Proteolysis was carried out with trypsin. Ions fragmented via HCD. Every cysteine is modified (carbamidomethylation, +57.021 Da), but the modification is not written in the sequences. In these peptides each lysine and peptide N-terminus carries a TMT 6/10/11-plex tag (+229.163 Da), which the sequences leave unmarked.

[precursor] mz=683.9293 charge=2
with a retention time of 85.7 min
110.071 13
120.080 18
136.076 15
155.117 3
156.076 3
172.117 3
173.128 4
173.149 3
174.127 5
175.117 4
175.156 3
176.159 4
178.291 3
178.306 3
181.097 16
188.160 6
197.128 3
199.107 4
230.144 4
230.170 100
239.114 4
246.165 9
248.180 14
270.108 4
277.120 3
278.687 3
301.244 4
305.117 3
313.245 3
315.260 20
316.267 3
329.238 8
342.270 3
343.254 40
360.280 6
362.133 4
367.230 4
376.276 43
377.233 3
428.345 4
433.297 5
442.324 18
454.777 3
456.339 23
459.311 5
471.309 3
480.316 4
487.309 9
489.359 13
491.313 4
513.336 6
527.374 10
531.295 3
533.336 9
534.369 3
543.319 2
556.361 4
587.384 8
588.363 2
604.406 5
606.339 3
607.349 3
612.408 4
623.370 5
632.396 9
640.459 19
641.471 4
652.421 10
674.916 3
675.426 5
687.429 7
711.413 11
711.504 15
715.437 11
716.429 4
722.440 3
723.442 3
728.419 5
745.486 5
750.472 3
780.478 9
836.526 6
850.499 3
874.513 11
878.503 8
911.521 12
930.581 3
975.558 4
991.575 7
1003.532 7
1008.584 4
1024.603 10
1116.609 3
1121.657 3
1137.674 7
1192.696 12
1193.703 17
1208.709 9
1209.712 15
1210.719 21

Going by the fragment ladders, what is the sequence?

The precursor sits at m/z 683.9293 with charge 2+, so the neutral mass is 1365.844 Da.

In the y series, reading runs from the C-terminus and begins at water plus a proton (19.018):
y1 376.276: +357.258 = K(+229.16)
y2 489.359: +113.083 = L/I
y3 652.421: +163.062 = Y
y4 780.478: +128.057 = Q
y5 911.521: +131.043 = M
y6 1024.603: +113.082 = L/I
Last y -> MH+ (whole peptide): 342.25 = L/I with the terminal +229.16

b ladder as read from the N-terminus, with a proton (1.007) as the base:
b1 343.254: +342.247 = L/I with the terminal +229.16
b2 456.339: +113.085 = L/I
b3 587.384: +131.045 = M
b4 715.437: +128.053 = Q
b5 878.503: +163.066 = Y
b6 991.575: +113.072 = L/I
Step from the last b ion to MH+ less water: 357.27 = K(+229.16)

The matched peptide is LIMQYLK, calculated mass 1365.846 Da. The ladders do not distinguish L from I.

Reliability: secure, 99%
Fragment annotation:
- y1, 376.276
- y2, 489.359
- y3, 652.421
- y4, 780.478
- y5, 911.521
- y6, 1024.603
- b1, 343.254
- b2, 456.339
- b3, 587.384
- b4, 715.437
- b5, 878.503
- b6, 991.575
- a1, 315.260
- a2, 428.345
- a5, 850.499
- parent-18^2, 674.916
- imm Y, 136.076
- intact tag, 230.170